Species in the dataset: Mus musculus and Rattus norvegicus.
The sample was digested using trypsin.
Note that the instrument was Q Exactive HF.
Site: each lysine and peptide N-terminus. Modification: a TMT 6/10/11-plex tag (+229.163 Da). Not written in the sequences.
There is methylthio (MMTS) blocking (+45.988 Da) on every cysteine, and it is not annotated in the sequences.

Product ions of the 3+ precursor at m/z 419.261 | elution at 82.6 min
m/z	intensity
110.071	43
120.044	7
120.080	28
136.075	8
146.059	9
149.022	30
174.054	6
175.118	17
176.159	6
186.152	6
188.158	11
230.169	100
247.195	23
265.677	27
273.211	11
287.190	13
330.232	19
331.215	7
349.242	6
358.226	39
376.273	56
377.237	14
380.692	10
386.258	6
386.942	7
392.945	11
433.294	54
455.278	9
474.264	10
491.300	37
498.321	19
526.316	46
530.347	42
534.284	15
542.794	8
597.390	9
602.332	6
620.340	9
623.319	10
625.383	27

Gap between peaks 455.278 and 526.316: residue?
The gap equals 71.038 and corresponds to alanine (A), which has a residue mass of 71.037.

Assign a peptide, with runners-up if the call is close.
GAPAVTPGK
Probability: 99%
Also possible: none close

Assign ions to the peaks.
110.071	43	unknown
120.044	7	unknown
120.080	28	unknown
136.075	8	unknown
146.059	9	unknown
149.022	30	unknown
174.054	6	unknown
175.118	17	unknown
176.159	6	unknown
186.152	6	unknown
188.158	11	unknown
230.169	100	intact tag
247.195	23	unknown
265.677	27	y3 2+
273.211	11	unknown
287.190	13	b1
330.232	19	a2
331.215	7	unknown
349.242	6	unknown
358.226	39	b2
376.273	56	y1
377.237	14	unknown
380.692	10	unknown
386.258	6	unknown
386.942	7	unknown
392.945	11	unknown
433.294	54	y2
455.278	9	b3
474.264	10	unknown
491.300	37	unknown
498.321	19	a4
526.316	46	b4
530.347	42	y3
534.284	15	unknown
542.794	8	unknown
597.390	9	a5
602.332	6	unknown
620.340	9	unknown
623.319	10	unknown
625.383	27	b5

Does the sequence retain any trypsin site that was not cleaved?
None were missed.

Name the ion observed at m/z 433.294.
Ion y2 is the peak at m/z 433.294: the last 2 residues (GK), charge 1+.